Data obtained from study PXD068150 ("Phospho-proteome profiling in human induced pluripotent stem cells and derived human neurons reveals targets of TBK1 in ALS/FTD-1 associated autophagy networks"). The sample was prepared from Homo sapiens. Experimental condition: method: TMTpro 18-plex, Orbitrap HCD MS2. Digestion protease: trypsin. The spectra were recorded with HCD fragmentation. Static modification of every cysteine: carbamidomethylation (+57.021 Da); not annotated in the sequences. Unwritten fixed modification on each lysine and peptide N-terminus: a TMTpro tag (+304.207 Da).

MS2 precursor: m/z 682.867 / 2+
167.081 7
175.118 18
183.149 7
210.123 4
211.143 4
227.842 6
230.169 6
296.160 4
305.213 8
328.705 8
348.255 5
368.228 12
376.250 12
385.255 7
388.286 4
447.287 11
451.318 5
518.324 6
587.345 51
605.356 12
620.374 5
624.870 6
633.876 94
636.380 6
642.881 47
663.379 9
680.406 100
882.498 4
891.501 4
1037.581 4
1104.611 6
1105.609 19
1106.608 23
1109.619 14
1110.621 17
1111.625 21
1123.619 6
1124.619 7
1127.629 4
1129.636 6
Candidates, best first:
1. AAAS(ph)PPTPIR (99%)
Modifications: phosphorylation on S4
Calculated mass: 1363.7186 Da
Matched intensity: 60%
Bonds covered: 6 of 9
Protein match: Isoform A of Proline/serine-rich coiled-coil protein 1 (PSRC1, Q6PGN9-2)
Position in protein: 209-218
Organism: Homo sapiens
Observed mass: 1363.719 Da
Order not fixed by the main ion series: P5-T7, P8-I9
Assigned peaks: 680.406 [y6], 633.876 [parent-H3PO4(2+)], 587.345 [b4-H3PO4], 175.118 [y1], 368.228 [y3-NH3], 376.250 [b1], 447.287 [b2], 663.379 [y6-NH3], 305.213 [tag ion], 183.149 [int. PI-CO], 385.255 [y3], 518.324 [b3], 348.255 [a1], 891.501 [y9-H3PO4], 211.143 [int. PI], 882.498 [b7-H3PO4], 296.160 [int. PPT]